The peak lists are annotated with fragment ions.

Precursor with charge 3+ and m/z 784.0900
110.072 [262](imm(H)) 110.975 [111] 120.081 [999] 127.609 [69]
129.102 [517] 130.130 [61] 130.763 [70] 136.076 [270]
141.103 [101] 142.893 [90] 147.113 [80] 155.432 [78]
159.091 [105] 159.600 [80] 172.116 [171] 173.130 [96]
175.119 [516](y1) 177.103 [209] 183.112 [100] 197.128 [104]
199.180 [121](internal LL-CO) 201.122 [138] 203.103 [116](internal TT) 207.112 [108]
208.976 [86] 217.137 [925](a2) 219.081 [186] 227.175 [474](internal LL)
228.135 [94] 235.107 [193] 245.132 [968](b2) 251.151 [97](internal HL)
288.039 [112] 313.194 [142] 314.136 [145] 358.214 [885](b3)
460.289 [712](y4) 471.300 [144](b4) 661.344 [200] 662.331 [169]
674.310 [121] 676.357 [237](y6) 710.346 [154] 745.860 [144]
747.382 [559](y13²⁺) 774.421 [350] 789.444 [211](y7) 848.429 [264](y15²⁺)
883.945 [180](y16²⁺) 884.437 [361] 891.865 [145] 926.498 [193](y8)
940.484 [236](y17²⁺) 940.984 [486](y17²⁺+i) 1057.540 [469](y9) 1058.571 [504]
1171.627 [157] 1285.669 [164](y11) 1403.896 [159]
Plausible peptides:
1) MLLIIATTHADIMHLTDSVVR (confidence 99%)
Error: -2.8 ppm | Backbone bonds with an ion: 13 of 20 | Source protein: Nucleoporin NUP188 (NUP188, Q5SRE5) | Location: 1109-1129 | Protein's organism: Homo sapiens | Precursor neutral mass: 2349.248 Da | Residues the ladder does not order: M1-L2, H9-A10, D11-I12, T16-D17, S18-V20

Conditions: Sample organism: Homo sapiens. For digestion, trypsin was used. Note that fragmentation was by HCD.